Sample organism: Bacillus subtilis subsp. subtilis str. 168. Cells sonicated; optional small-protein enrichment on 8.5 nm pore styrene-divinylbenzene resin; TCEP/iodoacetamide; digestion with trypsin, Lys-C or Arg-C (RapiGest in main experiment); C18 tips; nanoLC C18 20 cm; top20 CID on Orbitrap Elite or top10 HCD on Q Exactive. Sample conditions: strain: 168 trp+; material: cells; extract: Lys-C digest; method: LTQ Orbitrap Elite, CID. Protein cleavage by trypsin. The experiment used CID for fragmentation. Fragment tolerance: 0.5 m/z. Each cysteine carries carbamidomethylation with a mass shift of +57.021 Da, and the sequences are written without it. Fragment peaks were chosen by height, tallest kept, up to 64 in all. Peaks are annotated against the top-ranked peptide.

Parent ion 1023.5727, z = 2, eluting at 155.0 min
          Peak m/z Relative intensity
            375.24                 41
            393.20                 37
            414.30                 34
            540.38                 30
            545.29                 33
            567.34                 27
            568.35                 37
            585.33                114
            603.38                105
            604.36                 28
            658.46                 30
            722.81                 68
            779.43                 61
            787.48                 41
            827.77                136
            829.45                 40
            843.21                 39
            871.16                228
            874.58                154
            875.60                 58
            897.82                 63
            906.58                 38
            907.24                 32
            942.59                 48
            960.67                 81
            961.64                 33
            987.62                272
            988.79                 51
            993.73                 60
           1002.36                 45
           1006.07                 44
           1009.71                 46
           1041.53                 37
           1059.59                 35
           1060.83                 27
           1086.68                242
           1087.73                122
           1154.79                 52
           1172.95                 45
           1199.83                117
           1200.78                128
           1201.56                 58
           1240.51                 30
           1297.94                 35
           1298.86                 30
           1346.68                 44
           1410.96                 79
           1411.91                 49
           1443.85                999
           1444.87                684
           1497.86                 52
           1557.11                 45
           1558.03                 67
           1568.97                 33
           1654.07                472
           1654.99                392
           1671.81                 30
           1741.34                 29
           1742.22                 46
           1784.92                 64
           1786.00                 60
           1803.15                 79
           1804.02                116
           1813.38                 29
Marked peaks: 414.30 -> y4, 545.29 -> y5 +M, 658.46 -> y6 +L, 787.48 -> y7 +E, 874.58 -> y8 +S, 987.62 -> y9 +I, 1086.68 -> y10 +V, 1199.83 -> y11 +I, 1443.85 -> y13 +PF, 1557.11 -> y14 +L, 1654.07 -> y15 +P, 827.77 -> y15^2+, 871.16 -> y16^2+ +S, 906.58 -> y17^2+ +A, 393.20 -> b4, 603.38 -> b6 +PL, 960.67 -> b9 +PFI, 1059.59 -> b10 +V, 1803.15 -> b17, 375.24 -> b4-H2O, 585.33 -> b6-H2O, 829.45 -> b8-H2O, 942.59 -> b9-H2O, 1154.79 -> b11-H2O, 604.36 -> b6 isotope, 875.60 -> y8 isotope, 961.64 -> b9 isotope, 988.79 -> y9 isotope, 1087.73 -> y10 isotope, 1444.87 -> y13 isotope, 1654.99 -> y15 isotope
Candidates:
#1 SFASPLPFIVISELMGIPK, probability 99%
Modifications: none
Chemical formula: C98H156N20O25S
Monoisotopic mass: 2045.1271 Da
Precursor mass error: +1.8 ppm
Matched intensity: 75%
Organism: Bacillus subtilis
Observed mass: 2045.131 Da
Residues whose order the peaks leave open: S1-F2, P7-F8, G16-I17, P18-K19